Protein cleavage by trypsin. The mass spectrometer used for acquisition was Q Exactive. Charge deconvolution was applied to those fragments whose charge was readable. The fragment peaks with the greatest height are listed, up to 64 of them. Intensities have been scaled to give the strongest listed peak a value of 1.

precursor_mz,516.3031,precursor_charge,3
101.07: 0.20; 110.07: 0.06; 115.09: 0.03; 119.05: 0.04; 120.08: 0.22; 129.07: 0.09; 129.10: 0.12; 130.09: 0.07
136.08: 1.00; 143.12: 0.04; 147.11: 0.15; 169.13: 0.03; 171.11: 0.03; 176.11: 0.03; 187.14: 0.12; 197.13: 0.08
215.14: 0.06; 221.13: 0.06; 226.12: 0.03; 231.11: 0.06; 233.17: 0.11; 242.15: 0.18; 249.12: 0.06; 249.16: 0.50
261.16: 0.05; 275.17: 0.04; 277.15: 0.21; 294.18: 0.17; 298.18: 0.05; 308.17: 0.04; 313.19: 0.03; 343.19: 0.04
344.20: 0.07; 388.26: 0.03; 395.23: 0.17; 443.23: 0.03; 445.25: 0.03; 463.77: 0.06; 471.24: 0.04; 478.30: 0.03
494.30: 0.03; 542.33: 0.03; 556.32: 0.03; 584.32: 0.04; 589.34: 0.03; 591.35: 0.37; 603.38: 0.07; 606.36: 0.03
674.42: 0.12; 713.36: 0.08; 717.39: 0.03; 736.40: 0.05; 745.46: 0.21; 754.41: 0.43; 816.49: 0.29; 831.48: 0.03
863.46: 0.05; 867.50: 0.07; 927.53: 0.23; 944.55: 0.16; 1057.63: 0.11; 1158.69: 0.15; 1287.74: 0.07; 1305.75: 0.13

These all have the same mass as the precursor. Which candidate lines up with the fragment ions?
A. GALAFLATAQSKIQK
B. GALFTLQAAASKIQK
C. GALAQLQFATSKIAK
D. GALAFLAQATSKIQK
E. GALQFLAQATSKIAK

Best fit: B
For the b and y ions, the match counts are 8 for A, 13 for B, 5 for C, 8 for D and 4 for E.

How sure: 0.99
Annotation:
* 816.49 = y(8)
* 927.53 = y(9)-NH3
* 120.08 = F immonium
* 745.46 = y(7)
* 101.07 = a(2)
* 242.15 = b(3)
* 944.55 = y(9)
* 147.11 = y(1)
* 1158.69 = y(11)
* 1305.75 = y(12)
* 129.10 = y(1)-H2O
* 674.42 = y(6)
* 1057.63 = y(10)
* 129.07 = b(2)
* 603.38 = y(5)
* 130.09 = y(1)-NH3
* 1287.74 = y(12)-H2O
* 463.77 = y(9)-H2O^2
* 275.17 = y(2)
* 388.26 = y(3)
* 313.19 = internal-LQA